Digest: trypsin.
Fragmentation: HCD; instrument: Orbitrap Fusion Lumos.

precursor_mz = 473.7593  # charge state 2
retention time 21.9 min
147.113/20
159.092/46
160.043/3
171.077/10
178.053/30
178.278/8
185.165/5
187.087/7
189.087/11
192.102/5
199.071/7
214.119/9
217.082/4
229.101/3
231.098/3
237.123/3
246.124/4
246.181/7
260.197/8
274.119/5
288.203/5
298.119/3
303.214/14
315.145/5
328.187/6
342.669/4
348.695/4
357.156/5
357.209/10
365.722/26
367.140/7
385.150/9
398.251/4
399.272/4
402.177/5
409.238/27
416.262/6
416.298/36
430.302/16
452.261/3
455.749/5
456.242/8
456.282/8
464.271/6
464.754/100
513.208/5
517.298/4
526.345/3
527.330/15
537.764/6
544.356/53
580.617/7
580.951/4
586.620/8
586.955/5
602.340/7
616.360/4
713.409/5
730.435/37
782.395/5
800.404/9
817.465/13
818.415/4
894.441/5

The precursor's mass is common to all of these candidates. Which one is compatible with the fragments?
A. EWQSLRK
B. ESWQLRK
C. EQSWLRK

B; ESWQLRK. Series b and y, matched ions: 6 for A, 10 for B and 6 for C.

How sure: very strong
Matched peaks: 147.113 [y1 +K]; 303.214 [y2 +R]; 416.298 [y3 +L]; 544.356 [y4 +Q]; 730.435 [y5 +W]; 365.722 [y5^2]; 817.465 [y6 +S]; 409.238 [y6^2]; 217.082 [b2 +ES]; 800.404 [b6]; 399.272 [y3-NH3]; 526.345 [y4-H2O]; 527.330 [y4-NH3]; 713.409 [y5-NH3]; 357.209 [y5-NH3^2]; 199.071 [b2-H2O]; 385.150 [b3-H2O]; 513.208 [b4-H2O]; 782.395 [b6-H2O]; 189.087 [a2]; 464.754 [parent-H2O^2]; 246.124 [int SW-CO]; 274.119 [int SW]; 315.145 [int WQ]; 398.251 [int QLR]; 402.177 [int SWQ]; 159.092 [immonium W]